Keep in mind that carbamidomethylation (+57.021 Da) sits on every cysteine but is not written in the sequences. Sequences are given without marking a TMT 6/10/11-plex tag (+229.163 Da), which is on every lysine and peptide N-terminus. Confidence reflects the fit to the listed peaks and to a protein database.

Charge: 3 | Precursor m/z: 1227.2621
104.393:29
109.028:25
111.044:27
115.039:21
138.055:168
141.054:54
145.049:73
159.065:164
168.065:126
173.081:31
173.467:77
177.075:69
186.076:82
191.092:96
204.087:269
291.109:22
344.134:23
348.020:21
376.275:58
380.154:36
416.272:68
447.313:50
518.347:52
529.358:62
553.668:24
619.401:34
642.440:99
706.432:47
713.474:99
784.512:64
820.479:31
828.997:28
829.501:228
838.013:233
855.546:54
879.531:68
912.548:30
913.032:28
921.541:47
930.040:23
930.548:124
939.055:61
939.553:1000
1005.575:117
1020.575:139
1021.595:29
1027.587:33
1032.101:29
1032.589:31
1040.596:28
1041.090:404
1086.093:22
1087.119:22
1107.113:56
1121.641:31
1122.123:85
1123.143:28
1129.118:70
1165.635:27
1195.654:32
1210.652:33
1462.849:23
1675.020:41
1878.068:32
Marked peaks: 376.275 y1, 447.313 y2, 518.347 y3, 619.401 y4, 706.432 y5, 820.479 y6, 416.272 b2, 529.358 b3, 642.440 b4, 713.474 b5, 784.512 b6, 855.546 b7, 138.055 ox HexNAc fragment, 168.065 ox HexNAc-2H2O, 186.076 ox HexNAc-H2O, 204.087 ox HexNAc, 838.013 Y0^2, 939.553 Y1^2, 1041.090 Y2^2, 1122.123 Y3^2, 1675.020 Y0, 1878.068 Y1
Candidate: SVIIAAANSTAAK plus an N-glycan near 2003 Da; its composition is open, taking the precursor as the M+2 isotope peak
Probability: 90%
Alternative assignments: none in contention

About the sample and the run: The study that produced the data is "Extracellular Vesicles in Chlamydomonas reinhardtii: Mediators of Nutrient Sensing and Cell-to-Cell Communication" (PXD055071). Taxonomy: Chlamydomonas reinhardtii. Sample conditions: material: extracellular vesicles from culture medium. Proteolysis was carried out with trypsin. Instrument: Orbitrap Fusion; fragmentation: HCD.